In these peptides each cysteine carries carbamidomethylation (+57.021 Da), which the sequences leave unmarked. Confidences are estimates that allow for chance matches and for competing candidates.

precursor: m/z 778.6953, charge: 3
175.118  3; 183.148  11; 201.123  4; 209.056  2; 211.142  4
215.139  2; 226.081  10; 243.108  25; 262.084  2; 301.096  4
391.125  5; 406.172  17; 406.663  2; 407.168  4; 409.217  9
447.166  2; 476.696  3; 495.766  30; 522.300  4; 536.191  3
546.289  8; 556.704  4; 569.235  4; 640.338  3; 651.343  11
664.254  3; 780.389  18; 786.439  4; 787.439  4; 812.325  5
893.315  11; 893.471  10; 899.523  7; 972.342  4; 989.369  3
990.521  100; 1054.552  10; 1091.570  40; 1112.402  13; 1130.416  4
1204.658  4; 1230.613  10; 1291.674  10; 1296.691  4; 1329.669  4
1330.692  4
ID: NQYYGGECASITPLEELFSR (prob. 99%)
PTMs: only the fixed ones
Formula: C102H152N26O35S
Backbone bonds with an ion: 15 of 19
Taxon: Nezara viridula
Observed mass: 2333.064 Da
Order taken from the database: N1-Q2, G5-E7, F18-S19
Interpreted peaks: 175.12 y1 | 409.22 y3 | 522.30 y4 | 651.34 y5 | 780.39 y6 | 893.47 y7 | 990.52 y8 | 495.77 y8^2 | 1091.57 y9 | 546.29 y9^2 | 1204.66 y10 | 1291.67 y11 | 243.11 b2 | 406.17 b3 | 569.24 b4 | 812.33 b7 | 972.34 b8 | 1130.42 b10 | 226.08 b2-NH3 | 1112.40 b10-H2O | 183.15 PL-CO internal | 201.12 SI internal | 211.14 PL internal | 215.14 IT internal

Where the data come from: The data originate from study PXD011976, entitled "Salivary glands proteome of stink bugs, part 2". The sample comes from Nezara viridula. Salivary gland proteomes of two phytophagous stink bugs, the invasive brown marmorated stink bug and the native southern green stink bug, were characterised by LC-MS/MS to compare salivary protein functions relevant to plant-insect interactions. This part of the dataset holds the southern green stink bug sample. The sample: material: salivary glands; sex and stage: mature female; extract: soluble protein extract, trypsin digest. Proteins were cut into peptides with trypsin. The data come from Q Exactive Plus.